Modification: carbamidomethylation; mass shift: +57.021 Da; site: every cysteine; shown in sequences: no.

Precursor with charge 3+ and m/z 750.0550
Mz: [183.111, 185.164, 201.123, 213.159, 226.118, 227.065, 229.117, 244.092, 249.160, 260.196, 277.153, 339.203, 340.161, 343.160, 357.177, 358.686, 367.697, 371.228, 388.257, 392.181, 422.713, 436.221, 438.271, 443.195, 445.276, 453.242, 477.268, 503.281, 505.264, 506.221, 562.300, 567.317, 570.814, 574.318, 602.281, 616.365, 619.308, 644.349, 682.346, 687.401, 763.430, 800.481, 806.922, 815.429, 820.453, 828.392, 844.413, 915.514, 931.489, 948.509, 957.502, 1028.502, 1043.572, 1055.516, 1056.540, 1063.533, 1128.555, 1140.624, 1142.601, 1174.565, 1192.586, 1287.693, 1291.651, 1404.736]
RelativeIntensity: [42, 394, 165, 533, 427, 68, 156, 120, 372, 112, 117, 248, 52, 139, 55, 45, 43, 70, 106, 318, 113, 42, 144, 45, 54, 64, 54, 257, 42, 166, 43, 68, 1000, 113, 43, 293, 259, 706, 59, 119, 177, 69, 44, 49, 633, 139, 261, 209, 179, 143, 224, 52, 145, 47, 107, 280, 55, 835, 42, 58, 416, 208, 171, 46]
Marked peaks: 260.196 y2 +LK; 388.257 y3 +Q; 503.281 y4 +D; 616.365 y5 +L; 763.430 y6 +F; 820.453 y7 +G; 948.509 y8 +Q; 1063.533 y9 +D; 1192.586 y10 +E; 1291.651 y11 +V; 1404.736 y12 +L; 815.429 y14++ +PQ; 277.153 b2 +LY; 392.181 b3 +D; 505.264 b4 +I; 619.308 b5 +N; 844.413 b7 +PQ; 957.502 b8 +L; 371.228 y3-NH3; 931.489 y8-NH3; 1174.565 y10-H2O; 806.922 y14-NH3++; 602.281 b5-NH3; 249.160 a2; 477.268 a4; 339.203 PQL internal; 340.161 NPQ internal; 343.160 DIN internal; 357.177 LDQ internal; 438.271 PQLV internal; 453.242 INPQ internal; 506.221 YDIN internal
Best candidate: LYDINPQLVEDQGFLDQLK, 99%
Mods: none | Error: +0.4 ppm | Intensity explained: 47% | Bond coverage: 15 of 18 | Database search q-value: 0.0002 | Precursor neutral mass: 2247.143 Da
Probably mixed in: LVFPQDLLEQGLK [z=2] - 213.159 b2; 445.276 y4; 574.318 y5; 687.401 y6; 800.481 y7; 915.514 y8; 1043.572 y9; 1140.624 y10; 1287.693 y11

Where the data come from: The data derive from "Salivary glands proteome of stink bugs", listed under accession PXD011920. Experimental condition: material: salivary glands (mature females); extract: soluble protein, trypsin digest. The protein sample was treated with trypsin for digestion. The measurements were made on Q Exactive Plus.